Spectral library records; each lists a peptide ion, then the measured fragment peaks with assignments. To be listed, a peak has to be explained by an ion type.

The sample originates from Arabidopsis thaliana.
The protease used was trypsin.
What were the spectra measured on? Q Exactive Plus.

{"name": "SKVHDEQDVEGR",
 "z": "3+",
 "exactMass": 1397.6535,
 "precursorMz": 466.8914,
 "ms2": [[101.071,10,"imm(Q)"],[102.055,27,"imm(E)"],[110.072,41,"imm(H)"],[129.112,9,"imm(R)"],[158.093,12,"y1-NH3+"],[172.091,7,"y3-H2O++"],[175.120,33,"y1+"],[187.072,8,"EG internal"],[216.134,16,"b2+"],[232.140,80,"y2+"],[237.135,28,"VH internal"],[253.092,18,"HD internal"],[284.146,10,"b5++"],[343.170,25,"y3-H2O+"],[352.161,8,"VHD internal"],[361.183,100,"y3+"],[452.262,20,"b4+"],[460.253,51,"y4+"],[461.702,10,"b8-NH3++"],[470.213,17,"b8++"],[534.219,9,"y9-NH3++"],[542.732,8,"y9++"],[575.281,74,"y5+"],[686.306,20,"y6-NH3+"],[696.323,12,"b6+"],[703.336,15,"y6+"],[939.411,20,"b8+"],[947.402,18,"y8+"]]}
Assignment confidence: 0.98

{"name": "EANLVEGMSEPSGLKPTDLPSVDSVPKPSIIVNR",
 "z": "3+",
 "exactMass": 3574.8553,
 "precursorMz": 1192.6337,
 "ms2": [[297.119,11,"b3-H2O+"],[315.129,31,"b3+"],[327.204,4,"NLV internal"],[400.218,12,"a4+"],[410.204,11,"b4-H2O+"],[428.214,32,"b4+"],[483.292,7,"PSGLK internal"],[499.288,6,"a5+"],[509.271,5,"b5-H2O+"],[510.261,6,"b5-NH3+"],[512.319,12,"y9++"],[527.282,17,"b5+"],[605.369,7,"y11++"],[656.324,7,"b6+"],[696.329,5,"b7-NH3+"],[798.484,35,"y7+"],[804.461,14,"y15++"],[827.365,4,"b8-NH3+"],[844.390,8,"b8+"],[861.003,13,"y16++"],[909.509,9,"y17-H2O++"],[913.412,4,"b9-H2O+"],[926.584,4,"y8+"],[931.418,5,"b9+"],[1017.570,14,"y19++"],[1023.630,100,"y9+"],[1042.457,6,"b10-H2O+"],[1043.441,5,"b10-NH3+"],[1060.464,6,"b10+"],[1122.709,4,"y10+"],[1166.659,4,"y22++"],[1209.731,13,"y11+"],[1258.716,43,"y24++"],[1324.760,10,"y12+"],[1366.753,17,"y26++"],[1460.788,17,"y28++"],[1516.280,5,"y29-H2O++"],[1574.845,9,"y30++"],[1607.913,22,"y15+"],[1720.988,10,"y16+"],[1855.859,8,"b18+"],[1968.950,9,"b19+"],[2034.116,10,"y19+"]]}
Assignment confidence: 0.90

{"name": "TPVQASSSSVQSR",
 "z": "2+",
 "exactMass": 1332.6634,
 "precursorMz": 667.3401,
 "ms2": [[101.071,20,"imm(Q)"],[169.134,24,"PV-CO internal"],[171.112,26,"a2+"],[197.129,10,"PV internal"],[199.108,33,"b2+"],[228.134,30,"VQ internal"],[280.166,21,"b3-H2O+"],[298.177,34,"b3+"],[325.188,15,"PVQ internal"],[390.210,12,"y3+"],[426.234,20,"b4+"],[509.753,15,"y10-H2O++"],[616.815,27,"y12++"],[750.373,29,"y7+"],[837.404,82,"y8+"],[908.446,100,"y9+"],[1036.491,88,"y10+"],[1135.565,36,"y11+"]]}
Assignment confidence: 0.99

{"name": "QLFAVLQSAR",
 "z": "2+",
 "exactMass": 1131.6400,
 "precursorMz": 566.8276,
 "ms2": [[84.045,9,"imm(Q-NH3)"],[86.097,100,"imm(L/I)"],[101.072,10,"a1+"],[120.081,51,"imm(F)"],[158.093,5,"y1-NH3+"],[175.119,17,"y1+"],[214.156,20,"a2+"],[224.139,10,"b2-H2O+"],[242.150,10,"b2+"],[333.189,5,"y3+"],[372.192,17,"b3-NH3+"],[443.232,8,"b4-NH3+"],[461.248,6,"y4+"],[557.824,9,"p-H2O++"],[558.312,6,"p-NH3++"],[574.330,21,"y5+"],[673.397,16,"y6+"],[744.438,16,"y7+"],[891.511,32,"y8+"]]}
Assignment confidence: 0.99